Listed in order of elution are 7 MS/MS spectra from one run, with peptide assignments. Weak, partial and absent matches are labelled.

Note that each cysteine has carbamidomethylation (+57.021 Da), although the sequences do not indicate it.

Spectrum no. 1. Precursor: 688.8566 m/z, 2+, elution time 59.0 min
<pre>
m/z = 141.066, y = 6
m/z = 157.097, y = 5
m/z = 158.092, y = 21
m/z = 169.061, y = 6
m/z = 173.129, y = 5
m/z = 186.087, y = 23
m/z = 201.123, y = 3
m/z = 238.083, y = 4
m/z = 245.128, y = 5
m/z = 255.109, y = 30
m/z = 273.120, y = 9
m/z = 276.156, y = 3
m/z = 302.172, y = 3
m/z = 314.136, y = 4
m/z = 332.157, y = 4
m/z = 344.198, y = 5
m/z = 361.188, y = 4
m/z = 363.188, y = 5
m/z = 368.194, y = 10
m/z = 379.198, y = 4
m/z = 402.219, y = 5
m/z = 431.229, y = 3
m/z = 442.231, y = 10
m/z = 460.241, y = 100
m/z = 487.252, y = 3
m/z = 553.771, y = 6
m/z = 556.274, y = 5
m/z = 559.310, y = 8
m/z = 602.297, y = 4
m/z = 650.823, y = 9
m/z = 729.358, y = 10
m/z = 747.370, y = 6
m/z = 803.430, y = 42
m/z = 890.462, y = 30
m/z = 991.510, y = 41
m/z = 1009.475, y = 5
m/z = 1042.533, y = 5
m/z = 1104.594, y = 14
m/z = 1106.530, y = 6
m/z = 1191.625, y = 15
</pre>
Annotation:
m/z 276.156: y2 +EK
m/z 363.188: y3 +S
m/z 460.241: y4 +P
m/z 559.310: y5 +V
m/z 803.430: y7 +PF
m/z 402.219: y7++
m/z 890.462: y8 +S
m/z 991.510: y9 +T
m/z 1104.594: y10 +L
m/z 1191.625: y11 +S
m/z 186.087: b2 +NA
m/z 273.120: b3 +S
m/z 487.252: b5 +LT
m/z 442.231: y4-H2O
m/z 169.061: b2-NH3
m/z 255.109: b3-H2O
m/z 368.194: b4-H2O
m/z 556.274: b6-H2O
m/z 158.092: a2
m/z 173.129: internal SL-CO
m/z 201.123: internal SL
m/z 245.128: internal PF
m/z 302.172: internal SLT
m/z 314.136: internal PSE
m/z 344.198: internal PFV
m/z 431.229: internal SPFV
What it could be: {"NASLTSPFVPSEK": "very strong"}
Modified residues: none; Calculated mass: 1375.6983 Da

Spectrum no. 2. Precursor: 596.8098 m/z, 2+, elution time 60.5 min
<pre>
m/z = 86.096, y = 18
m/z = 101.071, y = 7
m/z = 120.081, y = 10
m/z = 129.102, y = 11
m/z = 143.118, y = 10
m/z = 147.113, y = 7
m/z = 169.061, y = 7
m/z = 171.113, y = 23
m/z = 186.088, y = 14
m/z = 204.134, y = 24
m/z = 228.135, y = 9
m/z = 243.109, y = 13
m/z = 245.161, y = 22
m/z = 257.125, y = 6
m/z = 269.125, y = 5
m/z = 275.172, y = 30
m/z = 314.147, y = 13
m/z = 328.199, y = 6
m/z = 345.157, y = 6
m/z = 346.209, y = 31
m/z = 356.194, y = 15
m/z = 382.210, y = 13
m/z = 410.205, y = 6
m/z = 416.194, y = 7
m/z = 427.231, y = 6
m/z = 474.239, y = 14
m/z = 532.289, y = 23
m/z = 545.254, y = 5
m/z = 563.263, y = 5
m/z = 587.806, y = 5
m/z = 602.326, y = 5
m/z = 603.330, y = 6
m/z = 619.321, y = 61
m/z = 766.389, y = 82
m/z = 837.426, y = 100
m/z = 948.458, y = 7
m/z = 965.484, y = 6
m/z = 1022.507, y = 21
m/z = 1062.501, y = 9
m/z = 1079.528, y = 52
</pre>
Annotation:
m/z 147.113: y1 +K
m/z 204.134: y2 +G
m/z 275.172: y3 +A
m/z 346.209: y4 +A
m/z 532.289: y5 +W
m/z 619.321: y6 +S
m/z 766.389: y7 +F
m/z 837.426: y8 +A
m/z 965.484: y9 +Q
m/z 1022.507: y10 +G
m/z 1079.528: y11 +G
m/z 171.113: b2 +LG
m/z 228.135: b3 +G
m/z 356.194: b4 +Q
m/z 427.231: b5 +A
m/z 129.102: y1-H2O
m/z 328.199: y4-H2O
m/z 948.458: y9-NH3
m/z 474.239: y9-H2O++
m/z 1062.501: y11-NH3
m/z 410.205: b5-NH3
m/z 143.118: a2
m/z 587.806: parent-H2O++
m/z 186.088: internal GQ
m/z 243.109: internal GGQ
m/z 257.125: internal GQA
m/z 314.147: internal GGQA
m/z 345.157: internal SWA
m/z 416.194: internal SWAA
m/z 86.096: imm. L/I
m/z 101.071: imm. Q
m/z 120.081: imm. F
What it could be: {"LGGQAFSWAAGK": "very strong"}
Modified residues: none; Calculated mass: 1191.6037 Da

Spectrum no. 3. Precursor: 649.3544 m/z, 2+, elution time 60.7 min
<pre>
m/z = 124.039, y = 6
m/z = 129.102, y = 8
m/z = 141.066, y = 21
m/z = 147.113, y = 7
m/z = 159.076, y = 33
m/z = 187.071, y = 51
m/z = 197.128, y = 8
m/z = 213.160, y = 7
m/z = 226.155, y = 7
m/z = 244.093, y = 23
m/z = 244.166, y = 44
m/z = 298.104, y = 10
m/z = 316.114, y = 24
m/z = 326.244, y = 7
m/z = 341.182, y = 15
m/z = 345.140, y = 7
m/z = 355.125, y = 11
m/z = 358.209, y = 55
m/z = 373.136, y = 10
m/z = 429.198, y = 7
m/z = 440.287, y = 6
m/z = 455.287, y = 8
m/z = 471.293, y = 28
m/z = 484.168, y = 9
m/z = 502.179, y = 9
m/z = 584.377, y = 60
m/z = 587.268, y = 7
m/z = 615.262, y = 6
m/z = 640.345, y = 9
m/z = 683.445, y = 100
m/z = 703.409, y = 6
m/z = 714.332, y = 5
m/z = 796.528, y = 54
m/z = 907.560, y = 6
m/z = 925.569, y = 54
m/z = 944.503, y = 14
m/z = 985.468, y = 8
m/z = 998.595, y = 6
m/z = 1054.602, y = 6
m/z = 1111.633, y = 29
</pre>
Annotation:
m/z 147.113: y1 +K
m/z 244.166: y2 +P
m/z 358.209: y3 +N
m/z 471.293: y4 +I
m/z 584.377: y5 +L
m/z 683.445: y6 +V
m/z 796.528: y7 +I
m/z 925.569: y8 +E
m/z 1111.633: y10 +GE
m/z 187.071: b2 +GE
m/z 244.093: b3 +G
m/z 373.136: b4 +E
m/z 502.179: b5 +E
m/z 615.262: b6 +I
m/z 714.332: b7 +V
m/z 129.102: y1-H2O
m/z 226.155: y2-H2O
m/z 341.182: y3-NH3
m/z 907.560: y8-H2O
m/z 355.125: b4-H2O
m/z 484.168: b5-H2O
m/z 159.076: a2
m/z 345.140: a4
m/z 587.268: a6
m/z 640.345: parent-H2O++
m/z 213.160: internal IV
m/z 298.104: internal EGE-H2O
m/z 316.114: internal EGE
m/z 326.244: internal IVL
m/z 429.198: internal GEEI
m/z 440.287: internal VLIN
m/z 455.287: internal EIVL
What it could be: {"GEGEEIVLINPK": "very strong"}
Modified residues: none; Calculated mass: 1296.6925 Da

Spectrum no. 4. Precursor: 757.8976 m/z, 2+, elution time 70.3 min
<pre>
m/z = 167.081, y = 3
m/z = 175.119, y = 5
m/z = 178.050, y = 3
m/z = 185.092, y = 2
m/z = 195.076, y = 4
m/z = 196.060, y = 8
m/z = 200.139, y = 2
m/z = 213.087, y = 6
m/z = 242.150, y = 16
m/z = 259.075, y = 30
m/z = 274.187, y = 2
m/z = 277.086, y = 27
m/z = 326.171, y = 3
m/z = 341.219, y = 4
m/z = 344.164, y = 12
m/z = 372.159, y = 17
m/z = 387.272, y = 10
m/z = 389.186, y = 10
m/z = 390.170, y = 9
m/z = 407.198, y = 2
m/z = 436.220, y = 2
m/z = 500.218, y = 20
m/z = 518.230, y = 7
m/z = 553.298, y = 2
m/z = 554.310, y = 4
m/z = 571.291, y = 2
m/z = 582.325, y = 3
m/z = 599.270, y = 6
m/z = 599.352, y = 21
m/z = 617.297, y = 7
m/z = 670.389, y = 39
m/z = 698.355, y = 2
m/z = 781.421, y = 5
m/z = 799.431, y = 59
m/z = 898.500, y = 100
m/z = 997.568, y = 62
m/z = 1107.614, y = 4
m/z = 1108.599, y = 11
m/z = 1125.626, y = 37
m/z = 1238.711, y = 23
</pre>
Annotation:
m/z 175.119: y1 +R
m/z 274.187: y2 +V
m/z 387.272: y3 +I
m/z 599.352: y5 +PD
m/z 670.389: y6 +A
m/z 799.431: y7 +E
m/z 898.500: y8 +V
m/z 997.568: y9 +V
m/z 1125.626: y10 +Q
m/z 1238.711: y11 +I
m/z 277.086: b2 +EM(+15.99)
m/z 390.170: b3 +I
m/z 518.230: b4 +Q
m/z 617.297: b5 +V
m/z 582.325: y5-NH3
m/z 781.421: y7-H2O
m/z 1107.614: y10-H2O
m/z 1108.599: y10-NH3
m/z 554.310: y10-H2O++
m/z 213.087: b2-CH4SO
m/z 259.075: b2-H2O
m/z 326.171: b3-CH4SO
m/z 372.159: b3-H2O
m/z 500.218: b4-H2O
m/z 553.298: b5-CH4SO
m/z 698.355: b6-H2O
m/z 242.150: internal IQ
m/z 341.219: internal IQV
m/z 389.186: internal M(+15.99)IQ
What it could be: {"EM(+15.99)IQVVEAPDIVR": "very strong"}
Modified residues: oxidation on M2; Calculated mass: 1513.7810 Da

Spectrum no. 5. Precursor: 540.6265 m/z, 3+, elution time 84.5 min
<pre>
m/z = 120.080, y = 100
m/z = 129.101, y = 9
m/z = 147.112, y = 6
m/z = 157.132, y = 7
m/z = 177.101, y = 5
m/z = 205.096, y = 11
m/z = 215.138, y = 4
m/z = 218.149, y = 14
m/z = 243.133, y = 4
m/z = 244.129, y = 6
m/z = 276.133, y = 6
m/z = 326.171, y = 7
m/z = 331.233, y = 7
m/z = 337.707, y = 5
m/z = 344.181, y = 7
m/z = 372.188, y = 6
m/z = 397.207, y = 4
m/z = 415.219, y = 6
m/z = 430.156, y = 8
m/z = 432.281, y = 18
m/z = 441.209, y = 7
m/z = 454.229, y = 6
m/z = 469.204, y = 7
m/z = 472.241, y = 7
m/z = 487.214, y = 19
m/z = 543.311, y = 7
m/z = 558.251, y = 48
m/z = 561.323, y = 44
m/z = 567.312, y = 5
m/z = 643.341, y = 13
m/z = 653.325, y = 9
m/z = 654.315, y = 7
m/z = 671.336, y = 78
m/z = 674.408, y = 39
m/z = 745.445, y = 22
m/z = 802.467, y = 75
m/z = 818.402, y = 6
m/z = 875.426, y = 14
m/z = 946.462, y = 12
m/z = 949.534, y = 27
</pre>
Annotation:
m/z 147.112: y1 +K
m/z 218.149: y2 +A
m/z 331.233: y3 +I
m/z 432.281: y4 +T
m/z 561.323: y5 +E
m/z 674.408: y6 +I
m/z 337.707: y6++
m/z 745.445: y7 +A
m/z 802.467: y8 +G
m/z 949.534: y9 +F
m/z 244.129: b2 +KD
m/z 372.188: b3 +Q
m/z 487.214: b4 +D
m/z 558.251: b5 +A
m/z 671.336: b6 +I
m/z 818.402: b7 +F
m/z 875.426: b8 +G
m/z 946.462: b9 +A
m/z 129.101: y1-H2O
m/z 543.311: y5-H2O
m/z 469.204: b4-H2O
m/z 653.325: b6-H2O
m/z 643.341: a6
m/z 177.101: internal FG-CO
m/z 205.096: internal FG
m/z 215.138: internal TI
m/z 243.133: internal IE
m/z 276.133: internal FGA
m/z 326.171: internal IET-H2O
m/z 344.181: internal IET
m/z 415.219: internal AIET
m/z 430.156: internal DQDA
m/z 120.080: imm. F
What it could be: {"KDQDAIFGAIETIAK": "very strong"}
Modified residues: none; Calculated mass: 1618.8566 Da

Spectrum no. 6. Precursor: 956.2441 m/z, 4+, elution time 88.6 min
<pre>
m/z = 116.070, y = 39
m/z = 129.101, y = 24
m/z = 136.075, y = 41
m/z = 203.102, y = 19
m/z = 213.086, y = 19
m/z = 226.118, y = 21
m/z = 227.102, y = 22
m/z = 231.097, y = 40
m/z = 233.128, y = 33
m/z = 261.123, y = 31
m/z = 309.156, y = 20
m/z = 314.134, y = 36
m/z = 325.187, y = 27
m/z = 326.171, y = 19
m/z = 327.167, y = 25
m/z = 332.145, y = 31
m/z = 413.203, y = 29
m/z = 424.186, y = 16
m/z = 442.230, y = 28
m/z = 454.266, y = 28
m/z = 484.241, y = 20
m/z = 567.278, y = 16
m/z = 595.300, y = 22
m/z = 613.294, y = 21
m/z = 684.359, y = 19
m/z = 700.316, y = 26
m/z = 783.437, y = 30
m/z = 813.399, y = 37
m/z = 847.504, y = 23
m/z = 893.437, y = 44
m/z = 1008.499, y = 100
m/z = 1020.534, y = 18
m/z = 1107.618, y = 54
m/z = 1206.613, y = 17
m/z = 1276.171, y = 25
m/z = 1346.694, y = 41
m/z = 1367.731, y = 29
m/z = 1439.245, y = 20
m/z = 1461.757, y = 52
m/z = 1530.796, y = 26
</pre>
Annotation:
m/z 116.070: y1 +P
m/z 442.230: y4 +PTQ
m/z 1008.499: y10
m/z 1461.757: y14
m/z 231.097: b2 +TE
m/z 332.145: b3 +T
m/z 226.118: y2-H2O
m/z 227.102: y2-NH3
m/z 327.167: y3-H2O
m/z 893.437: y9-H2O
m/z 1346.694: y13-H2O
m/z 1439.245: y26-NH3++
m/z 213.086: b2-H2O
m/z 314.134: b3-H2O
m/z 413.203: b4-H2O
m/z 484.241: b5-H2O
m/z 700.316: b7-H2O
m/z 813.399: b8-H2O
m/z 203.102: a2
m/z 233.128: internal PY-CO
m/z 261.123: internal PY
m/z 325.187: internal PVQ
m/z 326.171: internal PDL
m/z 424.186: internal YPY
m/z 454.266: internal PDLK
m/z 567.278: internal PPTSPS
m/z 136.075: imm. Y
What it could be: {"TETVAESIPVQPKPLSPYPYYPDLKPPTSPSPTQP": "weak"}

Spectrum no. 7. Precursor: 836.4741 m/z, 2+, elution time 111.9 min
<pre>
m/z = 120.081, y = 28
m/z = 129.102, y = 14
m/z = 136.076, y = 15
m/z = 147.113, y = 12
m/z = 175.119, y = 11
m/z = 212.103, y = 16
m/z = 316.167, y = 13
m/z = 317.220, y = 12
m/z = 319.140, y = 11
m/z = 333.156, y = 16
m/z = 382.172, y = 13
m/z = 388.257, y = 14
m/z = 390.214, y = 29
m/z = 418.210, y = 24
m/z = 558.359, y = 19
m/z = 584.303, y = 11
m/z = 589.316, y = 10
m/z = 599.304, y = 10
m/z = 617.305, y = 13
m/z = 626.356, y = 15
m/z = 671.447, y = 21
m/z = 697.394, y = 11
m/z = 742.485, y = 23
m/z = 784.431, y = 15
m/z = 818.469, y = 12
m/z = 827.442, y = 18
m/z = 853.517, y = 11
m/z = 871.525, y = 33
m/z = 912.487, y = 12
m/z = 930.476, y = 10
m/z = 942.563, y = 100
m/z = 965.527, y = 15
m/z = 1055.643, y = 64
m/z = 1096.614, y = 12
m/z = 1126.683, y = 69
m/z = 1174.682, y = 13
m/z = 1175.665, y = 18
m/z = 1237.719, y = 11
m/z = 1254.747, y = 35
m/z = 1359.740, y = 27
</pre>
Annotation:
m/z 147.113: y1 +K
m/z 317.220: y3 +AV
m/z 388.257: y4 +A
m/z 558.359: y6 +GL
m/z 671.447: y7 +L
m/z 742.485: y8 +A
m/z 871.525: y9 +E
m/z 942.563: y10 +A
m/z 1055.643: y11 +I
m/z 1126.683: y12 +A
m/z 1254.747: y13 +Q
m/z 418.210: b5
m/z 617.305: b7 +QA
m/z 930.476: b10 +IAE
m/z 129.102: y1-H2O
m/z 853.517: y9-H2O
m/z 1237.719: y13-NH3
m/z 390.214: a5
m/z 333.156: internal GFQ
m/z 120.081: imm. F
What it could be: {"GGVGFQAIAEALGLAAVK": "very strong"}
Modified residues: none; Calculated mass: 1670.9356 Da

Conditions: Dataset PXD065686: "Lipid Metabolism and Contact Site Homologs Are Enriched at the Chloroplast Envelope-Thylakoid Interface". Derived from Lathyrus oleraceus. Recorded for this sample: material: chloroplast membrane fraction; extract: sucrose gradient membrane fraction, in-gel tryptic digest. enzyme=trypsin. Spectrometer: Orbitrap Eclipse.